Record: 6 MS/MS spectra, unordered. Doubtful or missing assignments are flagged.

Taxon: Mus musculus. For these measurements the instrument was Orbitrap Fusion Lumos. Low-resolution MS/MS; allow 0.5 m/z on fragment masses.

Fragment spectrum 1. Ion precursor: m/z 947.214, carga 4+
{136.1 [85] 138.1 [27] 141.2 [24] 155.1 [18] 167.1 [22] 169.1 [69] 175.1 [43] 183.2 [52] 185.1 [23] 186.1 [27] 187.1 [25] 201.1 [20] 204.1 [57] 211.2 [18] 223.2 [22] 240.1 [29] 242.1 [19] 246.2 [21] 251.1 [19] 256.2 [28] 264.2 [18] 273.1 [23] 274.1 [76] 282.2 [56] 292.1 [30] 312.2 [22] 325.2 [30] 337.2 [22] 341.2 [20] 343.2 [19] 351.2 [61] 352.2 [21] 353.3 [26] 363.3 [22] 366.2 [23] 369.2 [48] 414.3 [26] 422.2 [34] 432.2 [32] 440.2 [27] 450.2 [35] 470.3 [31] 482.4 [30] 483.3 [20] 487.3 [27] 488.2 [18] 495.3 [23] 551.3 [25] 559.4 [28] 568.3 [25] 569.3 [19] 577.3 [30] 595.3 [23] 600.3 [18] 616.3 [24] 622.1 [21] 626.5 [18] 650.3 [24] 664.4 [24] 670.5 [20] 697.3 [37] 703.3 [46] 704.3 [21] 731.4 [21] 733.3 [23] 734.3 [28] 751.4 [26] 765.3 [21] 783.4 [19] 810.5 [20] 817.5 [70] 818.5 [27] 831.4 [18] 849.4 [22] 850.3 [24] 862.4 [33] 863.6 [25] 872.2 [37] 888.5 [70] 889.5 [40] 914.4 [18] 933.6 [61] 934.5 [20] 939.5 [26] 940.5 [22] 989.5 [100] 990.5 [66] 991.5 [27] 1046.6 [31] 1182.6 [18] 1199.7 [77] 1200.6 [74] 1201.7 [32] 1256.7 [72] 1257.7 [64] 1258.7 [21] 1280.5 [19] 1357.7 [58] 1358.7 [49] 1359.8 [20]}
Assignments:
| m/z | ion |
|---|---|
| 136.1 | imm. Y |
| 175.1 | y1 |
| 185.1 | b2-18 |
| 246.2 | y2 |
| 256.2 | b3-18 |
| 274.1 | b3 |
| 414.3 | b5-18 |
| 432.2 | b5 |
| 487.3 | y4 |
| 495.3 | y9(2+) |
| 577.3 | b6-18 |
| 595.3 | b6 |
| 616.3 | y5 |
| 703.3 | y6 |
| 704.3 | y6 M+1 |
| 751.4 | b8-98 |
| 817.5 | y7 |
| 818.5 | y7 M+1 |
| 831.4 | b8-18 |
| 849.4 | b8 |
| 888.5 | y8 |
| 889.5 | y8 M+1 |
| 989.5 | y9 |
| 990.5 | y9 M+1 |
| 1199.7 | y11 |
| 1256.7 | y12 |
| 1257.7 | y12 M+1 |
| 1280.5 | b13-18 |
| 1357.7 | y13 |
| 1358.7 | y13 M+1 |
Call: TTAGTYSS[Phospho]PPPASYSTLQAPALSVTGPITANSEQIAR
Est. probability: 40%
Runners-up: TTAGTYSSPPPASYSTLQAPALS[Phospho]VTGPITANSEQIAR (15%); TTAGTYS[Phospho]SPPPASYSTLQAPALSVTGPITANSEQIAR (15%); TTAGTYSSPPPASYS[Phospho]TLQAPALSVTGPITANSEQIAR (5%)
These differ only in where the modification sits.

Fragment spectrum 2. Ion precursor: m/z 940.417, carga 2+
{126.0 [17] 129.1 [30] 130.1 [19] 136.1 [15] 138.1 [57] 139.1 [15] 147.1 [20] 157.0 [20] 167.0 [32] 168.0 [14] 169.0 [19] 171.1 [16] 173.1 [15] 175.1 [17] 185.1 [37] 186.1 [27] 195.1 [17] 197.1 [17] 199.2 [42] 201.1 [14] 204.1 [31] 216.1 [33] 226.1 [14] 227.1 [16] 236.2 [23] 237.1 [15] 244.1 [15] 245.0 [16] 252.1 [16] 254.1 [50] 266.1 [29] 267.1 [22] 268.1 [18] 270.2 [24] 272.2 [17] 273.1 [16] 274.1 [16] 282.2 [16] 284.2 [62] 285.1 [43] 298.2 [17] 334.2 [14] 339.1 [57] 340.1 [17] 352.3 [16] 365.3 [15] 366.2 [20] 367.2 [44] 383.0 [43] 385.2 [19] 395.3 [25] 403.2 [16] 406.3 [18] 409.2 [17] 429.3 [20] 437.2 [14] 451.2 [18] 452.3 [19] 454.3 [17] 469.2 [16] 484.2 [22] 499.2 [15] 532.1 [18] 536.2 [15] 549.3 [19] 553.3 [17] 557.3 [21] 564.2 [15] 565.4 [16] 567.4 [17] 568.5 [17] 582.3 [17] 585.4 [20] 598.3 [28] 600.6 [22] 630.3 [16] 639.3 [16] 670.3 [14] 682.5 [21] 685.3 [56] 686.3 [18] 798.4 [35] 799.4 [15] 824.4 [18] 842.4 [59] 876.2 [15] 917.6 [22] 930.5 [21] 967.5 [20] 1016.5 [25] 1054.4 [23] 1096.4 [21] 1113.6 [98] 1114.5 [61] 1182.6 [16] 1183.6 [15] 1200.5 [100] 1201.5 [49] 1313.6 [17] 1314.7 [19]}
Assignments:
| m/z | ion |
|---|---|
| 129.1 | y1-18 |
| 147.1 | y1 |
| 199.2 | b2-17 |
| 216.1 | b2 |
| 266.1 | y2-18 |
| 284.2 | y2 |
| 366.2 | b3-17 |
| 383.0 | b3 |
| 452.3 | a4 |
| 469.2 | b5-98 |
| 484.2 | y4 |
| 549.3 | b5-18 |
| 557.3 | y10(2+) |
| 582.3 | b6-98 |
| 598.3 | y5 |
| 685.3 | y6 |
| 686.3 | y6 M+1 |
| 798.4 | y7 |
| 799.4 | y7 M+1 |
| 1016.5 | y9 |
| 1113.6 | y10 |
| 1114.5 | y10 M+1 |
| 1200.5 | y11 |
| 1201.5 | y11 M+1 |
| 1313.6 | y12 |
Call: TNS[Phospho]PSISPSMLSNAEHK
Est. probability: 98%
Mods: phosphorylation on S3
Calculated mass: 1878.8183 Da
Bonds covered: 12 of 16
Taxon: Mus musculus
Residues the ladder does not order: T1-N2, P4-S5, S9-M10, A14-E15

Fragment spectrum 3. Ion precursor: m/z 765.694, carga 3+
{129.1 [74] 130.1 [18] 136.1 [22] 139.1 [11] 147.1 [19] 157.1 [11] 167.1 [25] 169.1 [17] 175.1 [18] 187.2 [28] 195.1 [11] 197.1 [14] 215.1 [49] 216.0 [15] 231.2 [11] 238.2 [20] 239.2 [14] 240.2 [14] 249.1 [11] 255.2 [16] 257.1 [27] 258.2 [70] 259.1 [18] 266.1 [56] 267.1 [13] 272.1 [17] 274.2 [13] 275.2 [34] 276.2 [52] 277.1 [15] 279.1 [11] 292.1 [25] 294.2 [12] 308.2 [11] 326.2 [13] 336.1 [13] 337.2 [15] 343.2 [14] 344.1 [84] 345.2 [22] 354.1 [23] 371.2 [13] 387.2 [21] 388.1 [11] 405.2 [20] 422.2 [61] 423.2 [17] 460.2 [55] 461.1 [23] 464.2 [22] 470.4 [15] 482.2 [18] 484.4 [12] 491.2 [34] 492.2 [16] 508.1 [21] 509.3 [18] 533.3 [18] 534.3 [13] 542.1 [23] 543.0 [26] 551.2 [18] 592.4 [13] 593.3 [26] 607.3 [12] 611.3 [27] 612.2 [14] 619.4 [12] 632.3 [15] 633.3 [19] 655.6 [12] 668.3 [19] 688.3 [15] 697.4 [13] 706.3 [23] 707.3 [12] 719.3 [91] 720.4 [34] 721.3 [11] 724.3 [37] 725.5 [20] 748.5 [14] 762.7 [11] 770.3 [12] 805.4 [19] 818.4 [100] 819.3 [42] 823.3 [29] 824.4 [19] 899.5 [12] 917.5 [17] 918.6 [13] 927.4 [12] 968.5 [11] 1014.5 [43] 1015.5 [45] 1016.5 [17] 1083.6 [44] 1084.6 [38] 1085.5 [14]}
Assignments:
| m/z | ion |
|---|---|
| 136.1 | imm. Y |
| 157.1 | y1-18 |
| 175.1 | y1 |
| 255.2 | y2-17 |
| 272.1 | y2 |
| 326.2 | a3 |
| 336.1 | b3-18 |
| 354.1 | b3 |
| 460.2 | y4 |
| 461.1 | y4 M+1 |
| 464.2 | b5-18 |
| 482.2 | b5 |
| 592.4 | b11-98(2+) |
| 593.3 | b6-18 |
| 611.3 | b6 |
| 612.2 | b6 M+1 |
| 632.3 | y6 |
| 706.3 | b7-18 |
| 707.3 | b7-18 M+1 |
| 719.3 | y7 |
| 720.4 | y7 M+1 |
| 724.3 | b7 |
| 725.5 | b7 M+1 |
| 805.4 | b8-18 |
| 818.4 | y8 |
| 819.3 | y8 M+1 |
| 823.3 | b8 |
| 824.4 | b8 M+1 |
| 917.5 | y9 |
| 968.5 | b9-18 |
| 1014.5 | y10 |
Call: TDHGAEIVYKS[Phospho]PVVSGDTSPR
Est. probability: 95%
Mods: phosphorylation on S11
Calculated mass: 2294.0580 Da
Bonds covered: 13 of 20
Taxon: Mus musculus
Residues the ladder does not order: T1-H3, G4-A5, Y9-S11, G16-D17, T18-S19

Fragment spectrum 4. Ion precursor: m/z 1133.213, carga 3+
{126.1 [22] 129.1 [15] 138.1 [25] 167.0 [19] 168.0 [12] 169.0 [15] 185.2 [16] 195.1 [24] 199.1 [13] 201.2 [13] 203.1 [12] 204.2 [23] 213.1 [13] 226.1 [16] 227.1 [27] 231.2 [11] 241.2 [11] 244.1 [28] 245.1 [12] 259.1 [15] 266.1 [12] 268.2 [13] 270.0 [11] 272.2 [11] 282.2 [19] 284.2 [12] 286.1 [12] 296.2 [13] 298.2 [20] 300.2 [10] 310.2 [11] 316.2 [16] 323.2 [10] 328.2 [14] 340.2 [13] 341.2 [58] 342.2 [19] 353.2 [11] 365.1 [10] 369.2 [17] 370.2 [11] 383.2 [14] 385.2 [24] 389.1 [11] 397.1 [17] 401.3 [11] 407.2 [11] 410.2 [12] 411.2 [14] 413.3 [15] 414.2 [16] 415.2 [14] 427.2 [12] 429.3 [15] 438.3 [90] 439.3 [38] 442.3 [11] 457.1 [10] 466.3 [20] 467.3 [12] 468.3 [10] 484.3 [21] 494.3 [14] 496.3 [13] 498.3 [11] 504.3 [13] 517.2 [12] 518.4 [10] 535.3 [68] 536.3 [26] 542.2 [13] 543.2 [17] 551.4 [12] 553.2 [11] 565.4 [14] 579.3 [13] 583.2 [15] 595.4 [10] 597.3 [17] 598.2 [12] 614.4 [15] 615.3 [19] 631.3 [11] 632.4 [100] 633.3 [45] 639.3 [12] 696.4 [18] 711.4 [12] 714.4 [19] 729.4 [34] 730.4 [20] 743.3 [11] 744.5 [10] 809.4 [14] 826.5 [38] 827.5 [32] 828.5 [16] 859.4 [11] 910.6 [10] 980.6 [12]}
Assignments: none made
Call: no peptide assigned

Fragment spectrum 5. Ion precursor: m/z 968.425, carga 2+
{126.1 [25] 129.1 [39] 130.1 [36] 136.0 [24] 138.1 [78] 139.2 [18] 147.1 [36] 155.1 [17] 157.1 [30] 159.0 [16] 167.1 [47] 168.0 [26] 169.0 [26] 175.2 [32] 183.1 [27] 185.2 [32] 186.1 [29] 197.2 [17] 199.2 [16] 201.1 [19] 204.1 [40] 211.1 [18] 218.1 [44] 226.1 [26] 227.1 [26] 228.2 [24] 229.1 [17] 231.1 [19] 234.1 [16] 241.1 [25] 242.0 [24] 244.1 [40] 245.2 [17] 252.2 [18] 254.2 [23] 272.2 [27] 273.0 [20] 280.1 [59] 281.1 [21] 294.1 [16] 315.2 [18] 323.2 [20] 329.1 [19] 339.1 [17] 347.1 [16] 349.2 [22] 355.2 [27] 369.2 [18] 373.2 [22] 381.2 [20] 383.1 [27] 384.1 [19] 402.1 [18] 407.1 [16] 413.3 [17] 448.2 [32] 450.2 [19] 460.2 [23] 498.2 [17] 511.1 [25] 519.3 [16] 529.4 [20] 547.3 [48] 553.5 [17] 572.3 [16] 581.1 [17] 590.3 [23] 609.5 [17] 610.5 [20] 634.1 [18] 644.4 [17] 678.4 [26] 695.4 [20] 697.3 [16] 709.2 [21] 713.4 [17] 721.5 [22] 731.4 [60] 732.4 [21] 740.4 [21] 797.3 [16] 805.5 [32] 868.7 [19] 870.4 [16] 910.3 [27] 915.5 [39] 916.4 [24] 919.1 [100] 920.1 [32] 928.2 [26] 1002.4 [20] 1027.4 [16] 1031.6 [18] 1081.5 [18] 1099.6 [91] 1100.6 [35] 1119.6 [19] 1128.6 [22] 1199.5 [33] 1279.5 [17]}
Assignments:
| m/z | ion |
|---|---|
| 129.1 | y1-18 |
| 147.1 | y1 |
| 234.1 | y2 |
| 349.2 | y3 |
| 355.2 | b4-18 |
| 373.2 | b4 |
| 450.2 | y4 |
| 460.2 | b5 |
| 547.3 | y5 |
| 713.4 | y7-18 |
| 731.4 | y7 |
| 732.4 | y7 M+1 |
| 915.5 | y9 |
| 916.4 | y9 M+1 |
| 919.1 | precursor-98(2+) |
| 1002.4 | y10 |
| 1081.5 | y11-18 |
| 1099.6 | y11 |
| 1100.6 | y11 M+1 |
Call: MGPSSS[Phospho]PIPSPSPSPTDSK
Est. probability: 75%
Runners-up: MGPSS[Phospho]SPIPSPSPSPTDSK (10%); MGPSSSPIPS[Phospho]PSPSPTDSK (10%)
These differ only in where the modification sits.
Taxon: Mus musculus

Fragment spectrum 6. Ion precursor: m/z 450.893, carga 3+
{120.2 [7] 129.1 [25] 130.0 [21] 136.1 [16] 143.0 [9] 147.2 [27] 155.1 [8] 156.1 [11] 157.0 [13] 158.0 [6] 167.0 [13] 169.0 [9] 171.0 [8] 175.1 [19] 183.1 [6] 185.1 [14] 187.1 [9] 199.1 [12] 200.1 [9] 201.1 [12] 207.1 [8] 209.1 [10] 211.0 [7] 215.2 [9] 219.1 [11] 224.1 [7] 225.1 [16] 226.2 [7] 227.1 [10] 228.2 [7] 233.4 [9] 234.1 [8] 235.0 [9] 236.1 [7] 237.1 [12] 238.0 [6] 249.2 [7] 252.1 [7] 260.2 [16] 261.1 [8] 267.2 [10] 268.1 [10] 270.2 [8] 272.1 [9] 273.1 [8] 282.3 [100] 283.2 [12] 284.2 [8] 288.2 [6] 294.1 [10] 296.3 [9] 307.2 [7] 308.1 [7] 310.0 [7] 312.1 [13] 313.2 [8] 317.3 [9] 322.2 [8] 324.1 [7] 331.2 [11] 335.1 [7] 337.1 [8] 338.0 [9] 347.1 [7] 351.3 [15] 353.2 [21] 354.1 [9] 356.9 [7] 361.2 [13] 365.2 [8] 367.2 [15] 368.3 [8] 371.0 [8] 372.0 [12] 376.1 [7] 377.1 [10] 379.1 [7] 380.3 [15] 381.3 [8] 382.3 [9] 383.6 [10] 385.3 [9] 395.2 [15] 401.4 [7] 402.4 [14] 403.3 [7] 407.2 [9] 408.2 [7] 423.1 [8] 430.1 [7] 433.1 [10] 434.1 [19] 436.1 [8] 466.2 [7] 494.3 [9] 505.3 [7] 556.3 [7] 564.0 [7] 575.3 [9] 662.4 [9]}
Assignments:
| m/z | ion |
|---|---|
| 129.1 | y1-18 |
| 147.2 | y1 |
| 207.1 | b2-18 |
| 225.1 | b2 |
| 260.2 | y2 |
| 294.1 | b3-18 |
| 296.3 | b6-98(2+) |
| 312.1 | b3 |
| 361.2 | y3 |
| 407.2 | b4-18 |
| 494.3 | b5-98 |
| 575.3 | y5 |
| 662.4 | y6 |
Call: HSSIS[Phospho]PSTLTLK
Est. probability: 95%
Mods: phosphorylation on S5
Calculated mass: 1349.6592 Da
Bonds covered: 7 of 11
Taxon: Mus musculus
Residues the ladder does not order: H1-S2, I4-P6, T8-L9